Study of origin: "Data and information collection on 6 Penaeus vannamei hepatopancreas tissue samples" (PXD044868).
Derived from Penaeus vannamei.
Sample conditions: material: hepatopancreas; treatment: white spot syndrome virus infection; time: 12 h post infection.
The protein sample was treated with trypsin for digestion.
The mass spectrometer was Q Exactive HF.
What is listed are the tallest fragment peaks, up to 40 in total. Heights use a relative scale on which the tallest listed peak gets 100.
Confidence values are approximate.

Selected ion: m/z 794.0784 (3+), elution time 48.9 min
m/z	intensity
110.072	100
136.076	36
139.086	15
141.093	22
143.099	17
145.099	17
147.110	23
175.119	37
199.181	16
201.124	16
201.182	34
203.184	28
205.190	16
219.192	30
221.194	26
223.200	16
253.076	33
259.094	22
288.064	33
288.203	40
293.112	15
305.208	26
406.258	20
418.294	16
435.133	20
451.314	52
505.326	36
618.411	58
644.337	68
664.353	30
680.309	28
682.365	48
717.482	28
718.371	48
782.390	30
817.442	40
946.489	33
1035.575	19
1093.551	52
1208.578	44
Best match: [+304.2054]-TVLVTGC[+57.0215]HDFEVTAEELR
Conf.: high
Other candidates: none
Backbone bonds with an ion: 12 of 17; Neutral mass: 2379.213 Da; Stretches of unproven order: T5-C7, T13-E16
Interpreted peaks: 175.119 = y1, 288.203 = y2, 718.371 = y6, 817.442 = y7, 946.489 = y8, 1093.551 = y9, 1208.578 = y10, 406.258 = b1, 505.326 = b2, 618.411 = b3, 717.482 = b4, 1035.575 = b7, 644.337 = b9^2, 782.390 = b11^2, 201.124 = int. VT, 259.094 = int. EE, 110.072 = Imm-H